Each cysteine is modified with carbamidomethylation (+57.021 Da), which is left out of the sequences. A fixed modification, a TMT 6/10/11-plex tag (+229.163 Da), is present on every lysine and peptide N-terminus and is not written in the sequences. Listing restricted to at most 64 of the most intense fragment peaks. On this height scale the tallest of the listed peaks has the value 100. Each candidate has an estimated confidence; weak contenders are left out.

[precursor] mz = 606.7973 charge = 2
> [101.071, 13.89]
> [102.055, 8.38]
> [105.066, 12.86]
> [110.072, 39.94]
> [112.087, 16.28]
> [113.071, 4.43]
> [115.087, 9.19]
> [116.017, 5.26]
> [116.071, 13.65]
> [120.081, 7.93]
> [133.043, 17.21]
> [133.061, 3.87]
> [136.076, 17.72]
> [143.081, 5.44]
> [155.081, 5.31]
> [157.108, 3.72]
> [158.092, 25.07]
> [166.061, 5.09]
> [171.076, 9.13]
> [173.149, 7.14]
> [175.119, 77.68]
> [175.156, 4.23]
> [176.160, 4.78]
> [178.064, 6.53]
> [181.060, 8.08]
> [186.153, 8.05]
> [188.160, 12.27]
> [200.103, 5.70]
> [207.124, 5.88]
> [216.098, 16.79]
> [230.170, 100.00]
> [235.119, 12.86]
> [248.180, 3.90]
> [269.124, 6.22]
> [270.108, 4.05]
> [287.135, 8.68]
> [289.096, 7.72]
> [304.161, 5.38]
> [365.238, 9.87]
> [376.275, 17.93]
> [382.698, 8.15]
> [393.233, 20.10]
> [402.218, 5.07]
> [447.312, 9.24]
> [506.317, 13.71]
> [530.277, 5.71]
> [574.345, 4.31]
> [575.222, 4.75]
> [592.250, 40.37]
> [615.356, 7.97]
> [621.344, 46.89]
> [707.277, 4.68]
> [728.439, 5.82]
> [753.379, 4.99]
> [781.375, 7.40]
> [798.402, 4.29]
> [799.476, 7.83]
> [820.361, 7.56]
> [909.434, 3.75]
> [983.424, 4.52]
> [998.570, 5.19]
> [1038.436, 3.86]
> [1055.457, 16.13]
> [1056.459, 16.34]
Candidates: {"YLDCQER": "99%"}
Modified residues: only the fixed ones | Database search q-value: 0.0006 | Source protein: Leucine-rich repeat-containing protein 17 (LRRC17, Q8N6Y2) | Taxon: Homo sapiens
Annotation: 101.071: immonium Q | 102.055: immonium E | 112.087: immonium R-17 | 133.043: immonium C(cam) | 136.076: immonium Y | 157.108: y1-18 | 158.092: y1-17 | 175.119: y1 | 230.170: intact tag | 287.135: y2-17 | 304.161: y2 | 365.238: a1 | 393.233: b1 | 506.317: b2 | 575.222: y4-17 | 592.250: y4 | 621.344: b3 | 707.277: y5 | 753.379: a4 | 781.375: b4 | 820.361: y6 | 909.434: b5

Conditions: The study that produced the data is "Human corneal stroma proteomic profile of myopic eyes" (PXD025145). Sample source (organism): Homo sapiens. Conditions of this sample: run type: fraction series; material: corneal stroma tissue (surgical lenticule); clinical group: myopia; tmt channels: low myopia (3 pools) and high myopia (3 pools); fraction: fraction 2. Proteins were digested with trypsin. Instrument and fragmentation method: Q Exactive, HCD.